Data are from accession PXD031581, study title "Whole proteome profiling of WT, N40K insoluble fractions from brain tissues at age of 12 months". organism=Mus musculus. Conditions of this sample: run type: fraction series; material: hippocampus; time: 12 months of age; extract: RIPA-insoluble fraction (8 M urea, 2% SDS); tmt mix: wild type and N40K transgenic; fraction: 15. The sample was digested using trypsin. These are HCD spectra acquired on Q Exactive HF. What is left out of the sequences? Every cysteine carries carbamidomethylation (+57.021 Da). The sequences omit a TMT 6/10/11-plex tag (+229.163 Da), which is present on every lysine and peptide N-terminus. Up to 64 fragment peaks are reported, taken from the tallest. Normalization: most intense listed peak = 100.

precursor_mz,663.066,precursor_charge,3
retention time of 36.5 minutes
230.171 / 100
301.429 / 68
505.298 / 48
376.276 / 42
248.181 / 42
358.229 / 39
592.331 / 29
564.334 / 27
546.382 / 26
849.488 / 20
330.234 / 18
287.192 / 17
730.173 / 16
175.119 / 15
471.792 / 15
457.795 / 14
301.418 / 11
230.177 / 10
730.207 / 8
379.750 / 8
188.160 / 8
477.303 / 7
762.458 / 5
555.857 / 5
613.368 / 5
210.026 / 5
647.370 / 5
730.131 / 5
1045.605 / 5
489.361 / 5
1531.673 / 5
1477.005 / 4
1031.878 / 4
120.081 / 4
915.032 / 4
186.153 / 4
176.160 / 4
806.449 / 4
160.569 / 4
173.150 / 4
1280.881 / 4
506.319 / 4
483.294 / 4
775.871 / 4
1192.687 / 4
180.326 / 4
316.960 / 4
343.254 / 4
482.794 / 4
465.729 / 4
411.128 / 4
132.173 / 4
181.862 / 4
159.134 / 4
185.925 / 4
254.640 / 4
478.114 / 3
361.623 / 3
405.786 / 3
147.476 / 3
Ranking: {"NKGPSPVSSEGIK": "99%"}
Mods: only the fixed ones; Intensity explained: 31%; Bond coverage: 7 of 12; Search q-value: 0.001; Taxon: Mus musculus; Precursor neutral mass: 1986.176 Da; Residues the ladder does not order: N1-G3, P4-S5, P6-V7, S9-E10
Marked peaks: 230.171: intact tag, 376.276: y1, 379.750: b3 2+, 471.792: b5 2+, 489.361: y2, 546.382: y3, 613.368: b8 2+, 762.458: y5, 849.488: y6, 1045.605: y8